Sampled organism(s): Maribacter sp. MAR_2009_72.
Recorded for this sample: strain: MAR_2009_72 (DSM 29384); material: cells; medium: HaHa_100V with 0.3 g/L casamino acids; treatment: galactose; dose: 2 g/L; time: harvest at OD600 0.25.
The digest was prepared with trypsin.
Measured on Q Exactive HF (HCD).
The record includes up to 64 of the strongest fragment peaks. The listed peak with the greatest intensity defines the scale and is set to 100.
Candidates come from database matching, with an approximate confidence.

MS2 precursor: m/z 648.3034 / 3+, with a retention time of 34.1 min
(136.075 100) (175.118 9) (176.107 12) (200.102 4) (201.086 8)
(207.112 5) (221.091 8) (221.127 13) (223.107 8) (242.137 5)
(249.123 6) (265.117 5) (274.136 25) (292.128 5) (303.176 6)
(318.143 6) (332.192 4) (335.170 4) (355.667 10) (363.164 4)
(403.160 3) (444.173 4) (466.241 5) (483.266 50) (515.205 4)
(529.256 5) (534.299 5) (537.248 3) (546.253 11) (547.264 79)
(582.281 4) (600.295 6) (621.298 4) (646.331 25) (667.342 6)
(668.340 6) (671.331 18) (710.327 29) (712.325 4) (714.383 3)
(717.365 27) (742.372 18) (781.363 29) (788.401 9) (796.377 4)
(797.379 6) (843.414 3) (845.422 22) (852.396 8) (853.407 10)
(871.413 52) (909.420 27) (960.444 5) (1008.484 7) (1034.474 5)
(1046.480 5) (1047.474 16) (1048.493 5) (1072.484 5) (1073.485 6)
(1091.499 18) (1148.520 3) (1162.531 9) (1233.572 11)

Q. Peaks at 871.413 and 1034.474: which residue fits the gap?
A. The step is 163.061; tyrosine (Y) has residue mass 163.063 and matches it.

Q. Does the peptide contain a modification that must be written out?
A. Yes. Modification entry: oxidation on M16.

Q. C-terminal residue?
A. R, arginine.

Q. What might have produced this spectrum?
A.
1. KVDGEAAAEYGAAYPM(ox)GAR - confident

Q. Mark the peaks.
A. 136.08 -> Y immonium | 175.12 -> y1 | 200.10 -> internal GAA | 201.09 -> internal EA | 221.09 -> internal YG | 242.14 -> y5-CH4SO^2+ | 274.14 -> y5^2+ | 292.13 -> internal YGA | 303.18 -> y3 | 355.67 -> y6^2+ | 363.16 -> internal YGAA | 483.27 -> y5-CH4SO | 529.26 -> b5 | 537.25 -> b11-H2O^2+ | 546.25 -> b11^2+ | 547.26 -> y5 | 582.28 -> b6-H2O | 600.30 -> b6 | 646.33 -> y6-CH4SO | 671.33 -> b7 | 710.33 -> y6 | 717.37 -> y7-CH4SO | 742.37 -> b8 | 781.36 -> y7 | 788.40 -> y8-CH4SO | 843.41 -> a9 | 845.42 -> y9-CH4SO | 852.40 -> y8 | 853.41 -> b9-H2O | 871.41 -> b9 | 909.42 -> y9 | 1008.48 -> y10-CH4SO | 1034.47 -> b10 | 1072.48 -> y10 | 1073.49 -> b11-H2O | 1091.50 -> b11 | 1162.53 -> b12 | 1233.57 -> b13
Likely interfering peptide: FTSYETYANAK (2+), giving 249.12 -> b2 | 332.19 -> y3 | 667.34 -> y6 | 796.38 -> y7 | 1046.48 -> y9